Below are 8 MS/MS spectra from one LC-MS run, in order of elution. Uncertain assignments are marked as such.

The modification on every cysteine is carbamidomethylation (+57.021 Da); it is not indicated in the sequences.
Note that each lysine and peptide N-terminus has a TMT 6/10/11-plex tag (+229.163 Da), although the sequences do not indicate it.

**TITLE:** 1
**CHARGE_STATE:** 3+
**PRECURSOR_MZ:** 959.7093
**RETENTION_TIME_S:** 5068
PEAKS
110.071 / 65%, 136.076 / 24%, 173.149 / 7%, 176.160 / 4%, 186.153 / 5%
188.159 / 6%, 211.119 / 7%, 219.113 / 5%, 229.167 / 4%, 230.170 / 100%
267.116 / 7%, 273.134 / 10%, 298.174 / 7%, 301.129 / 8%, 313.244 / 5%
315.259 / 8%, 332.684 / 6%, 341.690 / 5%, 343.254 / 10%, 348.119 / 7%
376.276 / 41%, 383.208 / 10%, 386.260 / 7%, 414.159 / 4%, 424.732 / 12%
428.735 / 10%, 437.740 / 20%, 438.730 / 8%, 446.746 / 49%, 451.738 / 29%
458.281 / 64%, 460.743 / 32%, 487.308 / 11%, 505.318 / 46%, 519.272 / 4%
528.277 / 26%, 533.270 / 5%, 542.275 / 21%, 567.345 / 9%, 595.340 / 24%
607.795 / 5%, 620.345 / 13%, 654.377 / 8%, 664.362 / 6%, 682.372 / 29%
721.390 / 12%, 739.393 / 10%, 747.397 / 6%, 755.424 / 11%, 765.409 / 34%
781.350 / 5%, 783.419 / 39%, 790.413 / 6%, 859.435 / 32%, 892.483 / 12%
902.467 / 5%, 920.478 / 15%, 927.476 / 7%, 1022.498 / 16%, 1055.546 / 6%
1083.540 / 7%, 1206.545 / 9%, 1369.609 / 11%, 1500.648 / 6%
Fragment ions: 376.276: y1 | 505.318: y2 | 620.345: y3 | 721.390: y4 | 343.254: b1 | 458.281: b2 | 595.340: b3 | 298.174: b3++ | 682.372: b4 | 341.690: b4++ | 783.419: b5 | 920.478: b6 | 460.743: b6++ | 1083.540: b7 | 542.275: b7++ | 607.795: b8++ | 487.308: y2-H2O | 790.413: y5-H3PO4 | 664.362: b4-H2O | 332.684: b4-H2O++ | 765.409: b5-H2O | 383.208: b5-H2O++ | 902.467: b6-H2O | 451.738: b6-H2O++ | 533.270: b7-H2O++ | 781.350: b11-H3PO4++ | 315.259: a1 | 567.345: a3 | 654.377: a4 | 755.424: a5 | 892.483: a6 | 1055.546: a7 | 273.134: internal HY-CO | 301.129: internal HY | 110.071: imm H | 136.076: imm Y | 230.170: whole tag
Interpretation: IDHSTHYMYS[+79.9663]DYS[+79.9663]S[+79.9663]TDEK 0.40; alternatively IDHSTHYMYS[+79.9663]DY[+79.9663]SS[+79.9663]TDEK 0.35; alternatively IDHSTHYMYS[+79.9663]DY[+79.9663]S[+79.9663]STDEK 0.10
The peaks do not settle the modification site.
Protein's organism: Plasmodium falciparum | Precursor neutral mass: 2876.106 Da

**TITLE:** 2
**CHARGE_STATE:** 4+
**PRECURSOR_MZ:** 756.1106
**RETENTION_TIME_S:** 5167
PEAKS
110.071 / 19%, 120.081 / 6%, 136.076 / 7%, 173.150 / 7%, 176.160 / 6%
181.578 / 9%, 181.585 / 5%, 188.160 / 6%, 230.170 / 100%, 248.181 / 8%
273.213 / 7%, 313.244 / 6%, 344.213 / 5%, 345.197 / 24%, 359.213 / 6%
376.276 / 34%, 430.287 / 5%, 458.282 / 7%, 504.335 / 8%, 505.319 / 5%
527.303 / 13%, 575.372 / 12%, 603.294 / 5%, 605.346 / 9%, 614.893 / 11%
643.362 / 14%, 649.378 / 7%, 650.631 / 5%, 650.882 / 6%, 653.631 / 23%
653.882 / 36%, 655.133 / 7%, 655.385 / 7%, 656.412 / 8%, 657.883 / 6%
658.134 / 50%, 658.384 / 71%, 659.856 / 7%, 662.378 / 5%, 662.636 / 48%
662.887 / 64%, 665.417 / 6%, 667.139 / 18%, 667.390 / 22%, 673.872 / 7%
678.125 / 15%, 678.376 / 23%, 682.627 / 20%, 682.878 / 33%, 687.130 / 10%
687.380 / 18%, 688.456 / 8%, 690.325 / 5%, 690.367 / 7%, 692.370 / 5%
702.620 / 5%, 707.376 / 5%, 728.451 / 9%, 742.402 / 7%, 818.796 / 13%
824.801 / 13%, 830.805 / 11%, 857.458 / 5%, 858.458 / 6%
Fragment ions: 376.276: y1 | 504.335: y2 | 575.372: y3 | 688.456: y4 | 345.197: b1 | 458.282: b2 | 614.893: y7-H3PO4++ | 665.417: y8-H3PO4++ | 527.303: b3-H3PO4 | 690.367: b4-H3PO4 | 430.287: a2 | 136.076: imm Y | 230.170: whole tag
Interpretation: DIS[+79.9663]YS[+79.9663]S[+79.9663]KDTNKS[+79.9663]IAQK 0.60; alternatively DIS[+79.9663]YS[+79.9663]SKDT[+79.9663]NKS[+79.9663]IAQK 0.05; alternatively DIS[+79.9663]YS[+79.9663]S[+79.9663]KDT[+79.9663]NKSIAQK 0.05; alternatively DIS[+79.9663]YSS[+79.9663]KDT[+79.9663]NKS[+79.9663]IAQK 0.05; alternatively none of these 0.25
The peaks do not settle the modification site.
Precursor neutral mass: 3020.413 Da

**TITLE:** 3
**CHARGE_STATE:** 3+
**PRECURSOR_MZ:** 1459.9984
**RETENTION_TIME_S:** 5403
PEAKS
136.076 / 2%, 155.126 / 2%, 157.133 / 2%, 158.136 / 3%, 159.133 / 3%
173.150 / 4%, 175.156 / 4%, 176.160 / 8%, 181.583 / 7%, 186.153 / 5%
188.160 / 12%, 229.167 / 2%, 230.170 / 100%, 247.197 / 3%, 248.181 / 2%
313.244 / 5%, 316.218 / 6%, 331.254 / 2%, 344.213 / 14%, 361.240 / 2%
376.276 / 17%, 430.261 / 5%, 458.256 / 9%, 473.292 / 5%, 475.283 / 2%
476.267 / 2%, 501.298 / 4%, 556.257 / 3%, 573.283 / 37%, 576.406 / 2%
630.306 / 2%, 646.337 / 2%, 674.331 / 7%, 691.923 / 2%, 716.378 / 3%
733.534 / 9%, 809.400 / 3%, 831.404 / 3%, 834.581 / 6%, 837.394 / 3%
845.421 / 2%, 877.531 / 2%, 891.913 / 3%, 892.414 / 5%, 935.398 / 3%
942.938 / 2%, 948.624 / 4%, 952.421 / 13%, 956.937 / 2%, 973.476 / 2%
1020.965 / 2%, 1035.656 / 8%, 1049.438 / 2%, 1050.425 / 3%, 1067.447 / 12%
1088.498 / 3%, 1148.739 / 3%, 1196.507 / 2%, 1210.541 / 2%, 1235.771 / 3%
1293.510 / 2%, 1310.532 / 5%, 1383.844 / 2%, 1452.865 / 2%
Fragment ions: 376.276: y1 | 733.534: y2 | 834.581: y3 | 948.624: y4 | 1035.656: y5 | 1148.739: y6 | 1235.771: y7 | 691.923: y8++ | 344.213: b1 | 458.256: b2 | 573.283: b3 | 674.331: b4 | 837.394: b5 | 952.421: b6 | 1067.447: b7 | 1310.532: b9 | 891.913: b11++ | 556.257: b3-NH3 | 935.398: b6-NH3 | 1049.438: b7-H2O | 1050.425: b7-NH3 | 1293.510: b9-NH3 | 316.218: a1 | 430.261: a2 | 646.337: a4 | 809.400: a5 | 473.292: internal DK | 716.378: internal DQDK | 136.076: imm Y | 230.170: whole tag | 892.414: b11++ isotope
Interpretation: NNDTYDDQDKDEQYVDT[+79.9663]DDS[+79.9663]FSLSNTKK via the M+1 peak 0.35; alternatively NNDTYDDQDKDEQY[+79.9663]VDT[+79.9663]DDSFSLSNTKK via the M+1 peak 0.30; alternatively NNDTYDDQDKDEQY[+79.9663]VDTDDS[+79.9663]FSLSNTKK via the M+1 peak 0.30
The peaks do not settle the modification site.
Protein's organism: Plasmodium falciparum | Precursor neutral mass: 4376.973 Da (M+1 peak)

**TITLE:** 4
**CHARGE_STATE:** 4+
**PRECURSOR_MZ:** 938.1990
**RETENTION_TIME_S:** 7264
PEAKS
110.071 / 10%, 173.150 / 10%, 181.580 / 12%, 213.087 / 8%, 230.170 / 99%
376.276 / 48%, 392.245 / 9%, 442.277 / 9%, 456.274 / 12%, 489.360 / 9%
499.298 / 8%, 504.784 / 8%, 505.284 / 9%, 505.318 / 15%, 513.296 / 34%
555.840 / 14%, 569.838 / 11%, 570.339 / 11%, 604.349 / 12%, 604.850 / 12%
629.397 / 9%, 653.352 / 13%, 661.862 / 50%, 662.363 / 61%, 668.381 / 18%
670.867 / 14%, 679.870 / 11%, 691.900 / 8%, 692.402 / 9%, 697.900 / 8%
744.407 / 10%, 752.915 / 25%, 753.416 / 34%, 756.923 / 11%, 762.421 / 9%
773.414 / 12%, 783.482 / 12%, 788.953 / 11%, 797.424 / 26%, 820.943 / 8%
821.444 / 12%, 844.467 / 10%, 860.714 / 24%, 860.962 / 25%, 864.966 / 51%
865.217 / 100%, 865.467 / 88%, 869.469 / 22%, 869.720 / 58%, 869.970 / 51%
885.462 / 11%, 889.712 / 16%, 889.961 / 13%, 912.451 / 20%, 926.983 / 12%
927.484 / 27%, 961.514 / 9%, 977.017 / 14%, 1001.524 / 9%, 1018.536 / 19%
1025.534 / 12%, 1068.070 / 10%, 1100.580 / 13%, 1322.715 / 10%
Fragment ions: 376.276: y1 | 505.318: y2 | 668.381: y3 | 797.424: y4 | 912.451: y5 | 1025.534: y6 | 691.900: y7++ | 820.943: y9++ | 885.462: y10++ | 783.482: b4 | 392.245: b4++ | 456.274: b5++ | 513.296: b6++ | 569.838: b7++ | 926.983: y11-H3PO4++ | 629.397: b3-NH3 | 504.784: b6-NH3++ | 604.349: b8-H3PO4++ | 1322.715: b9-H3PO4 | 661.862: b9-H3PO4++ | 110.071: imm H | 230.170: whole tag | 505.284: b6-NH3++ isotope | 570.339: b7++ isotope | 604.850: b8-H3PO4++ isotope | 662.363: b9-H3PO4++ isotope | 692.402: y7++ isotope | 821.444: y9++ isotope
Interpretation: IRFHQNLS[+79.9663]DVT[+79.9663]VT[+79.9663]EEEKLDEYEK 0.98
Protein's organism: Plasmodium falciparum | Precursor neutral mass: 3748.767 Da

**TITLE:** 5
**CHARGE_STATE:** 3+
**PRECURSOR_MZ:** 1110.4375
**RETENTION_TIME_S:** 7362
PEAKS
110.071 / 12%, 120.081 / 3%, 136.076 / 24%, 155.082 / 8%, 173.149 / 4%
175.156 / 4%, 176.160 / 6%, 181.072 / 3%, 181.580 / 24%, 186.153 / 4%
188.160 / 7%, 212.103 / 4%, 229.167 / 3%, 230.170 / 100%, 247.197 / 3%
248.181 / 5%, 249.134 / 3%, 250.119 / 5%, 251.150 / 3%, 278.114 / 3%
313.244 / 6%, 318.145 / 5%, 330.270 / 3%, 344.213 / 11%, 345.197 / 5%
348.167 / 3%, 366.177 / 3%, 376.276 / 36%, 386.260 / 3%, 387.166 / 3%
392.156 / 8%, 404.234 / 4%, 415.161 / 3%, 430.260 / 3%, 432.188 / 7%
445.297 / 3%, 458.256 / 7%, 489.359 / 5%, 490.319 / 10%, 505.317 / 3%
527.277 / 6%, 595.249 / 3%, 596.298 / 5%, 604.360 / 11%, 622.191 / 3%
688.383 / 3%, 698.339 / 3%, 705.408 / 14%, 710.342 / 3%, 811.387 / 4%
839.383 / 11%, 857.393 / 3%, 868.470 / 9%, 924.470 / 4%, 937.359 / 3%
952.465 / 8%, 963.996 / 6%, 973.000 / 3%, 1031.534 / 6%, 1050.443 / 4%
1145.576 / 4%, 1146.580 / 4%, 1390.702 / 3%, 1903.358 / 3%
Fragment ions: 376.276: y1 | 490.319: y2 | 604.360: y3 | 705.408: y4 | 868.470: y5 | 1031.534: y6 | 1145.576: y7 | 344.213: b1 | 458.256: b2 | 688.383: y4-NH3 | 527.277: b3-H3PO4 | 937.359: b6-H3PO4 | 1050.443: b7-H3PO4 | 430.260: a2 | 318.145: internal PGY | 432.188: internal NPGY | 595.249: internal PGYNY | 136.076: imm Y | 230.170: whole tag | 1146.580: y7 isotope
Interpretation: NNS[+79.9663]S[+79.9663]NEIYS[+79.9663]DCNPGYNYYTNNK 0.40; alternatively NNS[+79.9663]S[+79.9663]NEIY[+79.9663]SDCNPGYNYYTNNK 0.25; alternatively NNS[+79.9663]S[+79.9663]NEIYSDCNPGY[+79.9663]NYYTNNK 0.10; alternatively NNS[+79.9663]SNEIY[+79.9663]S[+79.9663]DCNPGYNYYTNNK 0.10
The peaks do not settle the modification site.
Protein's organism: Plasmodium falciparum | Precursor neutral mass: 3328.291 Da

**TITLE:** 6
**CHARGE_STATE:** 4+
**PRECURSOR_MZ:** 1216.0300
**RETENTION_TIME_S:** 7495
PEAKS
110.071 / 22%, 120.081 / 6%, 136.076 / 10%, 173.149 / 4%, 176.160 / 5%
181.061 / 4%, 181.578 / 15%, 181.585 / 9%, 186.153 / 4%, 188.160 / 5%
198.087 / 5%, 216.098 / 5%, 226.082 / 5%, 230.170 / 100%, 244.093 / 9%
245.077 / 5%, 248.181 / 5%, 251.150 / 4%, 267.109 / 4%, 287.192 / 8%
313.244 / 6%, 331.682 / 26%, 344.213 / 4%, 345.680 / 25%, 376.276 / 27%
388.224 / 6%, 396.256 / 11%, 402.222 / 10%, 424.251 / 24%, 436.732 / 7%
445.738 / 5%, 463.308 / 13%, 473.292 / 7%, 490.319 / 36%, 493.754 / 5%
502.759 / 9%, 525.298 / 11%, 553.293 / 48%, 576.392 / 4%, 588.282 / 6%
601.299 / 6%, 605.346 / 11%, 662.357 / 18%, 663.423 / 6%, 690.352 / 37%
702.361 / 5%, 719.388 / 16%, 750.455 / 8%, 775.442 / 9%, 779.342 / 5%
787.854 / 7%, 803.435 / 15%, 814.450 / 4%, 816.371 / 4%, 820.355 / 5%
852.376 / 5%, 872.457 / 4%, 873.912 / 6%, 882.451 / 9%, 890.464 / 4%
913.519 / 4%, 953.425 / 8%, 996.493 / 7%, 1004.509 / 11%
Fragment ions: none
Interpretation: unassigned
Precursor neutral mass: 4860.091 Da

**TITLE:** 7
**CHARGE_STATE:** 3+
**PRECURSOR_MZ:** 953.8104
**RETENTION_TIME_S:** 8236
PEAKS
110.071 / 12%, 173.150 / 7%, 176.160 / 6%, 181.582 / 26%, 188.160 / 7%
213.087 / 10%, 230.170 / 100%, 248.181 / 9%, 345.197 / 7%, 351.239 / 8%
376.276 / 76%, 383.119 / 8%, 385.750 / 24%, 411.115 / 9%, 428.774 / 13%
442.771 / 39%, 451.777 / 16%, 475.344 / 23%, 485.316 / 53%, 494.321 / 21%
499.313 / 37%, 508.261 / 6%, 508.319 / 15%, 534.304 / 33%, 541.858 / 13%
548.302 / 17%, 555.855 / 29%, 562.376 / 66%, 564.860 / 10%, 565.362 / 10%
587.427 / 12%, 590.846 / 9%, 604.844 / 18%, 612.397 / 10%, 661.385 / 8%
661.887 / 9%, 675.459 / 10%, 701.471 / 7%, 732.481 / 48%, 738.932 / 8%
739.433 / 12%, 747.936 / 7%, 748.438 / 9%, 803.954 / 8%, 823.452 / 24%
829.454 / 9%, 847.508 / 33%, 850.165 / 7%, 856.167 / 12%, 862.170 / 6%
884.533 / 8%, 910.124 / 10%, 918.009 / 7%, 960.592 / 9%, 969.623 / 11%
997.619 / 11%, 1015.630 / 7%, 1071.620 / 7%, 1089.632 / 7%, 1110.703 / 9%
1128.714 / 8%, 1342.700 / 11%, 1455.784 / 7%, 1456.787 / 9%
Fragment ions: 376.276: y1 | 475.344: y2 | 562.376: y3 | 675.459: y4 | 732.481: y5 | 847.508: y6 | 960.592: y7 | 1089.632: y8 | 587.427: b1 | 701.471: b2 | 351.239: b2++ | 548.302: b5++ | 604.844: b6++ | 661.385: b7++ | 1071.620: y8-H2O | 385.750: b3-H3PO4++ | 884.533: b4-H3PO4 | 442.771: b4-H3PO4++ | 997.619: b5-H3PO4 | 499.313: b5-H3PO4++ | 1110.703: b6-H3PO4 | 555.855: b6-H3PO4++ | 612.397: b7-H3PO4++ | 230.170: whole tag | 661.887: b7++ isotope
Interpretation: KNS[+79.9663]NIILS[+79.9663]S[+79.9663]DEIDGISVK 0.98
Protein's organism: Plasmodium falciparum | Precursor neutral mass: 2858.409 Da

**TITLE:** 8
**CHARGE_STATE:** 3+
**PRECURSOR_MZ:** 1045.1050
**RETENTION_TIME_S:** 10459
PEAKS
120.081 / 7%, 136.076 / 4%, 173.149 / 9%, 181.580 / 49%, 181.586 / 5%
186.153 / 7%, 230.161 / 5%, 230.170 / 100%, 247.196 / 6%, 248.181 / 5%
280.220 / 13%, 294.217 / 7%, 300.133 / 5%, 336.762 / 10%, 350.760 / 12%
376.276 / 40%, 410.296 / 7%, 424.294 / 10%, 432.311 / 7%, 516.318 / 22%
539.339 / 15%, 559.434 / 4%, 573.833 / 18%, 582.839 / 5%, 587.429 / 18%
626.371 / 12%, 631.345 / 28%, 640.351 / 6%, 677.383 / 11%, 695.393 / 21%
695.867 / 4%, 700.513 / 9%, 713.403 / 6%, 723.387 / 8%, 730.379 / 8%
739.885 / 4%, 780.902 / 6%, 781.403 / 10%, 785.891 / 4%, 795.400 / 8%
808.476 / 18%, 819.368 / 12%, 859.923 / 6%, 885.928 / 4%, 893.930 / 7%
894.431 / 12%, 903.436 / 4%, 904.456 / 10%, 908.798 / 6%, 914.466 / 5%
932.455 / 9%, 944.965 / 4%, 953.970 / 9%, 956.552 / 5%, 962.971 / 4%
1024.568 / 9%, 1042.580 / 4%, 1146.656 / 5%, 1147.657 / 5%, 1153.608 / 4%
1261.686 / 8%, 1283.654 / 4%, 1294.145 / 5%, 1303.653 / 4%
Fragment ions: 376.276: y1 | 539.339: y2 | 626.371: y3 | 587.429: b1 | 294.217: b1++ | 700.513: b2 | 350.760: b2++ | 424.294: b3++ | 695.393: y4-H3PO4 | 808.476: y5-H3PO4 | 516.318: b5-H3PO4++ | 1146.656: b6-H3PO4 | 573.833: b6-H3PO4++ | 1261.686: b7-H3PO4 | 631.345: b7-H3PO4++ | 695.867: b8-H3PO4++ | 559.434: a1 | 120.081: imm F | 136.076: imm Y | 230.170: whole tag | 1147.657: b6-H3PO4 isotope
Interpretation: KIFS[+79.9663]DDDES[+79.9663]EES[+79.9663]FLS[+79.9663]SYK 0.65; alternatively none of these 0.35
Precursor neutral mass: 3132.293 Da

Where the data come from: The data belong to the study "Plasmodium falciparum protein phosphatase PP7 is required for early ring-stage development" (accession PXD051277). Derived from Plasmodium falciparum 3D7. Conditions of this sample: strain: 3D7 DiCre PP7-HA:loxP; material: schizonts (saponin-lysed parasite pellet); medium: RPMI 1640 with Albumax II in human erythrocytes; extract: SMOAC phosphopeptide enrichment, basic reversed-phase fractionation; tmt channels: vehicle (DMSO) vs rapamycin-induced PP7 disruption, 5 each; fraction: fraction 4. For digestion, trypsin was used. The measurements used Orbitrap Eclipse as the mass spectrometer and HCD for fragmentation.